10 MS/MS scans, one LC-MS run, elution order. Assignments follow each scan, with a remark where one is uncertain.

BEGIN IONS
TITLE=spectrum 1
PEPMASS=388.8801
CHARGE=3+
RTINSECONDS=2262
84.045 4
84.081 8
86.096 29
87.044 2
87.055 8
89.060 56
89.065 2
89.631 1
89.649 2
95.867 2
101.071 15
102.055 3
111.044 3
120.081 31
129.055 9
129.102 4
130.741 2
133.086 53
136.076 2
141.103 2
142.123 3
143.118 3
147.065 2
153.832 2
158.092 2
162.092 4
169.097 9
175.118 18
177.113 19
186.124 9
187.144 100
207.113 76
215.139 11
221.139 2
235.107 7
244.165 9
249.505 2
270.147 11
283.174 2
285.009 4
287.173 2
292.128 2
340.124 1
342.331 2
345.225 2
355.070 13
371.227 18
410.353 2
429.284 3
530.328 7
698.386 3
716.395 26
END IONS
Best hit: TISFGETK(+57.02)PK
Match probability: 70%
Other candidates: none
Peak labels: 84.045 E-H2O immonium, 84.081 K-NH3 immonium, 86.096 L/I immonium, 102.055 E immonium, 120.081 F immonium, 129.102 y1-H2O, 187.144 a2, 215.139 b2, 244.165 y2, 292.128 int SFG, 429.284 y3, 530.328 y4, 698.386 y6-H2O, 716.395 y6

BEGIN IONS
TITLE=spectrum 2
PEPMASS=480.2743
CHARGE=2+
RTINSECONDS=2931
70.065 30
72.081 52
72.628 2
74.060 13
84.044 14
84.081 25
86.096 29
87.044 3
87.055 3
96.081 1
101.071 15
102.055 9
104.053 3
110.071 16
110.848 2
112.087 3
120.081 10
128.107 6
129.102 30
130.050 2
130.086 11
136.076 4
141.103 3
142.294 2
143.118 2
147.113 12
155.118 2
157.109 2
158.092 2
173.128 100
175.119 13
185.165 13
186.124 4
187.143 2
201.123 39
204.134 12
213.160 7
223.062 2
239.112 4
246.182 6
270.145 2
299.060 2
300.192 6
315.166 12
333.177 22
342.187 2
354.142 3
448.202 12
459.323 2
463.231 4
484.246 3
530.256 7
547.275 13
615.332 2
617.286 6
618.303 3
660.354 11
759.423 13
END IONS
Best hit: TVVLVDE(+57.02)K
Match probability: 75%
Other candidates: none
Peak labels: 72.081 V immonium, 74.060 a1, 84.081 K-NH3 immonium, 86.096 L/I immonium, 129.102 y1-H2O, 130.086 y1-NH3, 147.113 y1, 173.128 a2, 185.165 int VL-CO, 201.123 b2, 213.160 int VL, 300.192 b3, 315.166 y2-H2O, 333.177 y2, 448.202 y3, 547.275 y4, 660.354 y5, 759.423 y6

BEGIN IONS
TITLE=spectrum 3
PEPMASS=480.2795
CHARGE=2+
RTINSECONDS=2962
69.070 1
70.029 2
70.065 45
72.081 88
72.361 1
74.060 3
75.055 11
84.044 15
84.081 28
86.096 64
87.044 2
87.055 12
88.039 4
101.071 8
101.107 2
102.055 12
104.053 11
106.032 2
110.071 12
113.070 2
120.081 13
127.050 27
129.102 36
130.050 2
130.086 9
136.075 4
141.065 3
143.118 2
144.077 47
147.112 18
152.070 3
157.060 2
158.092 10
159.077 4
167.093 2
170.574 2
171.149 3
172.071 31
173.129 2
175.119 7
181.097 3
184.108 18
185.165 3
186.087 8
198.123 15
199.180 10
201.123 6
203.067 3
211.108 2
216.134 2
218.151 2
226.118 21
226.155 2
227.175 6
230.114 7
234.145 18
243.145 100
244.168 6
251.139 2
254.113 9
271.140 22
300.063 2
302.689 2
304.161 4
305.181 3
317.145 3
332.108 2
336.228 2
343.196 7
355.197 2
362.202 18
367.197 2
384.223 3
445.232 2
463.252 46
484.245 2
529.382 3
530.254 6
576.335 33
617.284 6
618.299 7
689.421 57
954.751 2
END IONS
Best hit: (+57.02)-NVLITGASK
Match probability: 85%
Other candidates: none
Calculated monoisotopic mass: 958.5447 Da; Error: -0.3 ppm; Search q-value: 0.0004
Peak labels: 72.081 V immonium, 74.060 T immonium, 84.081 K-NH3 immonium, 86.096 L/I immonium, 87.055 N immonium, 101.107 K immonium, 129.102 y1-H2O, 130.086 y1-NH3, 141.065 int TG-H2O, 144.077 a1, 147.112 y1, 159.077 int TG, 172.071 b1, 199.180 int LI-CO, 216.134 y2-H2O, 227.175 int LI, 230.114 int TGA, 234.145 y2, 243.145 a2, 254.113 b2-NH3, 271.140 b2, 305.181 y3, 317.145 int TGAS, 343.196 int ITGA, 362.202 y4, 367.197 b3-NH3, 384.223 b3, 463.252 y5, 576.335 y6, 689.421 y7

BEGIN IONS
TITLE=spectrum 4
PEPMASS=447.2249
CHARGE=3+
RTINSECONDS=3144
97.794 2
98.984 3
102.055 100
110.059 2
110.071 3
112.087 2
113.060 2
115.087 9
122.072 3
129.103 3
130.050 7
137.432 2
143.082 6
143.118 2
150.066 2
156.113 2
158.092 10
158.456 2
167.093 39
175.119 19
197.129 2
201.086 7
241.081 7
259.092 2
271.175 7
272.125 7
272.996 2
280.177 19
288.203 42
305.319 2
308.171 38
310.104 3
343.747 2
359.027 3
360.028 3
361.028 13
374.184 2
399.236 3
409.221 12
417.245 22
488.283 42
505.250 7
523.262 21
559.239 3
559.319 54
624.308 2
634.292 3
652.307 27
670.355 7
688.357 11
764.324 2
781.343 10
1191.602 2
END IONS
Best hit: (+57.02)-HLTNEEAAEIR
Match probability: 45%
Other candidates: H(+57.02)LTNEEAAEIR - 25%
The peaks do not settle the modification site.
Peak labels (best match): 102.055 E immonium, 110.071 H immonium, 112.087 R-NH3 immonium, 115.087 int AA-CO, 143.082 int AA, 158.092 y1-NH3, 167.093 a1, 175.119 y1, 201.086 int EA, 241.081 int EE-H2O, 259.092 int EE, 271.175 y2-NH3, 272.125 int EAA, 280.177 a2, 288.203 y2, 308.171 b2, 399.236 y3-H2O, 409.221 b3, 417.245 y3, 488.283 y4, 505.250 b4-H2O, 523.262 b4, 559.319 y5, 624.308 a5, 634.292 b5-H2O, 652.307 b5, 670.355 y6-H2O, 688.357 y6, 764.324 b6-NH3, 781.343 b6

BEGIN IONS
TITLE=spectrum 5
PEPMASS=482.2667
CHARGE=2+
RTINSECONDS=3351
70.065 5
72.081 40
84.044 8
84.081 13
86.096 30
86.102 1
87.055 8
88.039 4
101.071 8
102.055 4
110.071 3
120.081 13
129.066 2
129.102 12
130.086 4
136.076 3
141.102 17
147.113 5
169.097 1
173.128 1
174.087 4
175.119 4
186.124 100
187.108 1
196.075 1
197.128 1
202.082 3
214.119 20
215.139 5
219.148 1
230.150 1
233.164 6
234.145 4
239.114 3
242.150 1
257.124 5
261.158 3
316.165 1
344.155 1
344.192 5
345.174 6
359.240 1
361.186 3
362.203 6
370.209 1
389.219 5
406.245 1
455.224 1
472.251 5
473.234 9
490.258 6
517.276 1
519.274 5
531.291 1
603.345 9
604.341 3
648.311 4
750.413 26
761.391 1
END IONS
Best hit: (+57.02)-GVFLQQSK
Match probability: 70%
Other candidates: none
Peak labels: 72.081 V immonium, 84.044 Q-NH3 immonium, 84.081 K-NH3 immonium, 86.096 L/I immonium, 87.055 a1, 101.071 Q immonium, 120.081 F immonium, 129.102 y1-H2O, 130.086 y1-NH3, 147.113 y1, 186.124 a2, 214.119 b2, 233.164 int FL-CO, 234.145 y2, 242.150 int LQ, 257.124 int QQ, 261.158 int FL, 344.155 int QQS, 344.192 y3-H2O, 345.174 y3-NH3, 361.186 b3, 362.203 y3, 370.209 int LQQ, 389.219 int FLQ, 472.251 y4-H2O, 473.234 y4-NH3, 490.258 y4, 517.276 int FLQQ, 603.345 y5, 750.413 y6

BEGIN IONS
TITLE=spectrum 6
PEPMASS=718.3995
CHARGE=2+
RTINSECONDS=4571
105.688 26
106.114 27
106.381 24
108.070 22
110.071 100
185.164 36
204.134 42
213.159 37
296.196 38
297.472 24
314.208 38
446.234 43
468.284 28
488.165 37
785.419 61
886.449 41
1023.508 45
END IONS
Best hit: LVTVHTPIEANGK(+57.02)
Match probability: 55%
Other candidates: LVTVHTPIE(+57.02)ANGK - 10%
The peaks do not settle the modification site.
Peak labels (best match): 110.071 H immonium, 185.164 a2, 204.134 y1, 213.159 b2, 296.196 b3-H2O, 314.208 b3, 446.234 y4, 785.419 y7, 886.449 y8, 1023.508 y9

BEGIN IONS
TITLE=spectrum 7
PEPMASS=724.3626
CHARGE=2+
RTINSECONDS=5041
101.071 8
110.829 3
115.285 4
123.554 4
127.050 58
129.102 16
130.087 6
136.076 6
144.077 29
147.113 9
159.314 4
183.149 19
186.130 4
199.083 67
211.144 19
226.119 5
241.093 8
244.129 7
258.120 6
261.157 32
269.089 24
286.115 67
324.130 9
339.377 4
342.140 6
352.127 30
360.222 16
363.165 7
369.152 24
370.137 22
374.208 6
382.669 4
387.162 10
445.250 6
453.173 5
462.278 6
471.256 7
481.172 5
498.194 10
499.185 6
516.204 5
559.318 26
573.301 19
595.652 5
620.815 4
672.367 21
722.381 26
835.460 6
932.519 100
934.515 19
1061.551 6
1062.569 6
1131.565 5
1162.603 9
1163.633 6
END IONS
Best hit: (+57.02)-NNTEPIYAQVNK
Match probability: 60%
Other candidates: none
Peak labels: 101.071 Q immonium, 129.102 y1-H2O, 130.087 y1-NH3, 136.076 Y immonium, 144.077 a1, 147.113 y1, 183.149 int PI-CO, 211.144 int PI, 244.129 y2-NH3, 258.120 a2, 261.157 y2, 269.089 b2-NH3, 286.115 b2, 360.222 y3, 363.165 int YAQ, 369.152 b3-H2O, 370.137 b3-NH3, 374.208 int PIY, 387.162 b3, 471.256 y4-NH3, 498.194 b4-H2O, 499.185 b4-NH3, 516.204 b4, 559.318 y5, 573.301 y10-NH3^2+, 672.367 int PIYAQV, 722.381 y6, 835.460 y7, 932.519 y8, 1061.551 y9, 1162.603 y10

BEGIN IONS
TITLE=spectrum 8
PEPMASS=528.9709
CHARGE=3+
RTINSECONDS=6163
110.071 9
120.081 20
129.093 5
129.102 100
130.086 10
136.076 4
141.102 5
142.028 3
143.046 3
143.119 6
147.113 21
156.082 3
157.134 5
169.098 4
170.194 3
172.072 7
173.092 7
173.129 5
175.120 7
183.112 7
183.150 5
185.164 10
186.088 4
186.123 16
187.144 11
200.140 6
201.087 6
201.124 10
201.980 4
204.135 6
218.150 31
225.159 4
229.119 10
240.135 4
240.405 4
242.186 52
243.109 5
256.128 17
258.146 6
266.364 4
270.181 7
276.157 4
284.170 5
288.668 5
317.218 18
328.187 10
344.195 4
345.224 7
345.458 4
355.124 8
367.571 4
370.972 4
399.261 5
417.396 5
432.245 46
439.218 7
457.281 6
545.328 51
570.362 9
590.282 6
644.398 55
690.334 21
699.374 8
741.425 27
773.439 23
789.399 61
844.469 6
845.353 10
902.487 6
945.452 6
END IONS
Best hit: (+57.02)-ISKAIGNAEVIDVAK
Match probability: 65%
Other candidates: ISK(+57.02)AIGNAEVIDVAK - 5%
The peaks do not settle the modification site.
Peak labels (best match): 129.102 y1-H2O, 130.086 y1-NH3, 143.119 a1, 147.113 y1, 200.140 y2-H2O, 201.124 y2-NH3, 218.150 y2, 240.135 b2-H2O, 243.109 int GNA, 258.146 b2, 317.218 y3, 328.187 int VID, 432.245 y4, 457.281 b4, 545.328 y5, 570.362 b5, 644.398 y6, 741.425 b7, 773.439 y7, 844.469 y8

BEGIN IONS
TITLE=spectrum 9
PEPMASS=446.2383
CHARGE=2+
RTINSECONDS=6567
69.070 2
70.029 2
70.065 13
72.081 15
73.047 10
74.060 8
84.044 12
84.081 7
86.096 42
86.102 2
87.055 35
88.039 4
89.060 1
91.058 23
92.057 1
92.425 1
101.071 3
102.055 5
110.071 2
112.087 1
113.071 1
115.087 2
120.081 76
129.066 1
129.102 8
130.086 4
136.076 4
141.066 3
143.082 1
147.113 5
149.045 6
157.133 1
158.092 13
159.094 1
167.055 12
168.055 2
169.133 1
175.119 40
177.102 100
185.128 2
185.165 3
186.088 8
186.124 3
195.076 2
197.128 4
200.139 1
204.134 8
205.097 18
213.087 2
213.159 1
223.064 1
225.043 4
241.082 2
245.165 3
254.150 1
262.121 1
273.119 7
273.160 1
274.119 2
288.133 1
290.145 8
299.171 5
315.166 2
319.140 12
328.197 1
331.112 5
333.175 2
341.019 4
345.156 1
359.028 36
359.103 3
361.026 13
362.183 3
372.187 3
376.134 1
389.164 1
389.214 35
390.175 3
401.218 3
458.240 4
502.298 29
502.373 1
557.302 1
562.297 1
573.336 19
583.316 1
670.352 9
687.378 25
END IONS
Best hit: GFNALVDR
Match probability: 99%
Other candidates: none
Calculated monoisotopic mass: 890.4610 Da; Error: +1.2 ppm; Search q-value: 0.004
Peak labels: 72.081 V immonium, 86.096 L/I immonium, 87.055 N immonium, 88.039 D immonium, 112.087 R-NH3 immonium, 120.081 F immonium, 157.133 int AL-CO, 158.092 y1-NH3, 159.094 y1-NH3 isotope, 175.119 y1, 177.102 a2, 185.128 int AL, 185.165 int LV-CO, 186.088 int NA, 205.097 b2, 213.159 int LV, 262.121 int FN, 273.119 y2-NH3, 290.145 y2, 299.171 int NAL, 319.140 b3, 362.183 a4, 372.187 y3-NH3, 389.214 y3, 390.175 b4, 502.298 y4, 573.336 y5, 670.352 y6-NH3, 687.378 y6

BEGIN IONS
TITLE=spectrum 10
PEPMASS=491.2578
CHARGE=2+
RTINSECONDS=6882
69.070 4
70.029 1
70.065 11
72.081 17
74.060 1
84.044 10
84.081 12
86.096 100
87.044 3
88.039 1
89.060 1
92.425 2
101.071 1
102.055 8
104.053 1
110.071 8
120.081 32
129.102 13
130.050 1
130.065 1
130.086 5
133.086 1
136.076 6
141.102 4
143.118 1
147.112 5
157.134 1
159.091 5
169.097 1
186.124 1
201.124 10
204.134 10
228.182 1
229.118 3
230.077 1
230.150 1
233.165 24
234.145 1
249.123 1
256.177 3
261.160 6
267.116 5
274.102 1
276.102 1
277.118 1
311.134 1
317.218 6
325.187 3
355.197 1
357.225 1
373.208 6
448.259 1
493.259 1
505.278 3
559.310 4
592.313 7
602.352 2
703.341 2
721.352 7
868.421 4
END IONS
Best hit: IFESGM(+57.02)IK
Match probability: 40%
Other candidates: none
Peak labels: 84.044 E-H2O immonium, 84.081 K-NH3 immonium, 86.096 L/I immonium, 102.055 E immonium, 104.053 M immonium, 120.081 F immonium, 129.102 y1-H2O, 130.086 y1-NH3, 147.112 y1, 233.165 a2, 249.123 int FE-CO, 261.160 b2, 274.102 int ESG, 277.118 int FE, 448.259 y3, 505.278 y4, 592.313 y5, 703.341 y6-H2O, 721.352 y6, 868.421 y7

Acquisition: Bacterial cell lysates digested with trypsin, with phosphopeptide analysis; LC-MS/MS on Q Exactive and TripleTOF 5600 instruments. Sample conditions: organism: Helicobacter pylori. The digest was prepared with trypsin.